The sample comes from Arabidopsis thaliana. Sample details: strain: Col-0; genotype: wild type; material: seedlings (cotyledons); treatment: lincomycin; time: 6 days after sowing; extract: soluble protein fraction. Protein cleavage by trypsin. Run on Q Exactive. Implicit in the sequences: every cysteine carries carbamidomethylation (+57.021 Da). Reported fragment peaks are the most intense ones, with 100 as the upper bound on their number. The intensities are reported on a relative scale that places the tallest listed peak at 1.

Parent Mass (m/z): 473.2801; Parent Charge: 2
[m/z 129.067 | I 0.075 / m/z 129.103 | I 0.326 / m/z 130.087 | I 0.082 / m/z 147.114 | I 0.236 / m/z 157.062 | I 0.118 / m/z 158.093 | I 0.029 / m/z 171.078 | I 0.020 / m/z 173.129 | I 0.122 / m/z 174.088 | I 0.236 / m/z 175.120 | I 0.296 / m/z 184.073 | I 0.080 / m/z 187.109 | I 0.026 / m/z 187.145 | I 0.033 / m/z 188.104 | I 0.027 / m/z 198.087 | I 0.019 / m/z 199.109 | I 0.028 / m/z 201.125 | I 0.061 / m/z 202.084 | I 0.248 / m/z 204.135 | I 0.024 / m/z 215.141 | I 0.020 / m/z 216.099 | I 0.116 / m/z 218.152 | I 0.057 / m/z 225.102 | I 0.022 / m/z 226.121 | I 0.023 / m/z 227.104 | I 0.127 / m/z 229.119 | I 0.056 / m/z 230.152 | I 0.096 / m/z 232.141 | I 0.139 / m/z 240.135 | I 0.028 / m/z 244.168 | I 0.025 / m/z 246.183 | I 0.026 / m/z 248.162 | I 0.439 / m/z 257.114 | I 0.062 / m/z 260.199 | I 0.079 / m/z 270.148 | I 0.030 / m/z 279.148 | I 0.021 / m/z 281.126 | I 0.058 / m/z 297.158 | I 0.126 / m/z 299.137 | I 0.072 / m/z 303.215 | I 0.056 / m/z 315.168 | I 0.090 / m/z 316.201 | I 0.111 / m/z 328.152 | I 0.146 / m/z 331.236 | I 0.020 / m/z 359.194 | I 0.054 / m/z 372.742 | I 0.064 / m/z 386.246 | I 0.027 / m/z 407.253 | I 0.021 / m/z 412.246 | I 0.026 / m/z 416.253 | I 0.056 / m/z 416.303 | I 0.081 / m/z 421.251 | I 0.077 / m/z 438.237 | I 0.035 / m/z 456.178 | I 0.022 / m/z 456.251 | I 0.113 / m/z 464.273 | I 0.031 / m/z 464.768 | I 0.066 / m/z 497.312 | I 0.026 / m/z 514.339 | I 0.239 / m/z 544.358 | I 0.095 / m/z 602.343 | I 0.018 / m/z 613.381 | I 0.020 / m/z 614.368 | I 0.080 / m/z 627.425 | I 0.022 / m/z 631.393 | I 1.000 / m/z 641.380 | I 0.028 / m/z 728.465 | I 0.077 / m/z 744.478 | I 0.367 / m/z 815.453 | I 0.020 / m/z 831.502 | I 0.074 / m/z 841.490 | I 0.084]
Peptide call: NSISQIKR (prob. 99%)
Mods: none
Elemental formula: C39H72N14O13
Error: +5.6 ppm
Backbone bonds with an ion: 7 of 7
Assignments: y1-NH3 158.093 | int. SI-CO 173.129 | a2 174.088 | y1 175.120 | b2-H2O 184.073 | int. SQ-CO 188.104 | int. SQ-H2O 198.087 | int. SI 201.125 | b2 202.084 | int. SQ 216.099 | b3-H2O 297.158 | y2 303.215 | b3 315.168 | y5^2+ 316.201 | y6^2+ 372.742 | y7-H2O^2+ 407.253 | y7^2+ 416.253 | y3 416.303 | prec-H2O^2+ 464.273 | prec-NH3^2+ 464.768 | y4 544.358 | y5-H2O 613.381 | y5-NH3 614.368 | y5 631.393 | y6 744.478 | y7 831.502